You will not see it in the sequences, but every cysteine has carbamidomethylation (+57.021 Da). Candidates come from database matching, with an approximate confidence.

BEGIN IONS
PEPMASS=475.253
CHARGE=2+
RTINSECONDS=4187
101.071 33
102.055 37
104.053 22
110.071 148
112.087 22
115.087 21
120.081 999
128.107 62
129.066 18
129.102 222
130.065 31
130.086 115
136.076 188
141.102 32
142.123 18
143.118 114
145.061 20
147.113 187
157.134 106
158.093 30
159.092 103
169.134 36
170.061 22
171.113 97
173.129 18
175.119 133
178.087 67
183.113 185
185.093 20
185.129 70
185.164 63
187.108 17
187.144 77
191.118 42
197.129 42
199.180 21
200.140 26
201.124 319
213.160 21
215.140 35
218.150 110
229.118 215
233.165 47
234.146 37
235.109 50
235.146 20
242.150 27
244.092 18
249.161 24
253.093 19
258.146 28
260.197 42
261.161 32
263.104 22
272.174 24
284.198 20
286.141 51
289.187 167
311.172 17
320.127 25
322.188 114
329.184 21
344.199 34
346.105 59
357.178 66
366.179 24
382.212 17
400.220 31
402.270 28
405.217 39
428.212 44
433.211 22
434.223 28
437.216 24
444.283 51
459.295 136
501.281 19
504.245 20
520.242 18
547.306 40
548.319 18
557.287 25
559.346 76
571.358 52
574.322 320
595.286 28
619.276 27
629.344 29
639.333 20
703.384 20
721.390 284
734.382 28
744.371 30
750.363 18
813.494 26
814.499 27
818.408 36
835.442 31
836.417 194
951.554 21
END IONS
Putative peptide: LDFN[Deamidated]GLAAK
Match confidence: near certain
Matched intensity: 57% | Backbone bonds with an ion: 8 of 8 | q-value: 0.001 | Species: Bombyx mori | Neutral mass: 948.491 Da
Fragment matches: 120.081 Imm-F; 574.322 y6; 201.124 a2; 721.390 y7; 129.102 y1-H2O; 229.118 b2; 836.417 y8; 147.113 y1; 289.187 y3; 459.295 y5; 130.086 y1-NH3; 143.118 GL-CO internal; 218.150 y2; 157.134 LA-CO internal; 171.113 GL internal; 185.129 LA internal; 357.178 N[Deamidated]GLA internal; 286.141 N[Deamidated]GL internal; 235.109 DF-CO internal; 818.408 y8-H2O; 402.270 y4; 242.150 GLA internal; 200.140 y2-H2O; 320.127 FN[Deamidated]G internal; 263.104 DF internal; 433.211 FN[Deamidated]GL internal

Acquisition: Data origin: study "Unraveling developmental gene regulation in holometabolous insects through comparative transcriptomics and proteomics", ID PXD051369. The sample derives from Bombyx mori. The proteins were cleaved with trypsin. Instrument used: Orbitrap Exploris 480. Fragmentation used: HCD.